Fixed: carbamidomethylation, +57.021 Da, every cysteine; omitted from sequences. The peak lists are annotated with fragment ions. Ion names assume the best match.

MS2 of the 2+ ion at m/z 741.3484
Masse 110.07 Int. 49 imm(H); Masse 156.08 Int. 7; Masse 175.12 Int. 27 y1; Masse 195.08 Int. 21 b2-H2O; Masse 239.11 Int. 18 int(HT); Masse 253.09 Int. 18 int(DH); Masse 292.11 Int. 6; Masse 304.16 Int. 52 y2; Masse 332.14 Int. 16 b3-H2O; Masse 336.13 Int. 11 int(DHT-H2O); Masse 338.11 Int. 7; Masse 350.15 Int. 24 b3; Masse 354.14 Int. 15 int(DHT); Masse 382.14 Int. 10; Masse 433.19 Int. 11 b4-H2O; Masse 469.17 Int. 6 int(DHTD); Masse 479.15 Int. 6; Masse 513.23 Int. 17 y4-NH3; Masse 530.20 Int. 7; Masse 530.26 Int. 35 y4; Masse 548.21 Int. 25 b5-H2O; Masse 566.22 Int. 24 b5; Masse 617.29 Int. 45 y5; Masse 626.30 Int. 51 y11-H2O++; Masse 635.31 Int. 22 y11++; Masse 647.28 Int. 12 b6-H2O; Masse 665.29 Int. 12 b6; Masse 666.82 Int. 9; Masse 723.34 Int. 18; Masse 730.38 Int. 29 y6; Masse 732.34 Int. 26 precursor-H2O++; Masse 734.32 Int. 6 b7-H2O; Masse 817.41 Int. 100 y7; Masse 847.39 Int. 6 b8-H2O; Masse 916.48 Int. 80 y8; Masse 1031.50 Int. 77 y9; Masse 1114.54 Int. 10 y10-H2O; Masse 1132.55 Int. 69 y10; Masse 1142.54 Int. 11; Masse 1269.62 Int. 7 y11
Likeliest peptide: PDHTDVSLSPEER
Certainty: 95%
Modified residues: none
Chemical formula: C61H96N18O25
Calculated monoisotopic mass: 1480.6794 Da
Precursor error: +1.9 ppm
Intensity explained: 92%
Bond coverage: 10 of 12
From protein: AMSH-like protease (STAMBPL1, Q96FJ0)
Species: Homo sapiens

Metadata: The biological material was derived from Homo sapiens. Tandem mass spectra were obtained by HCD.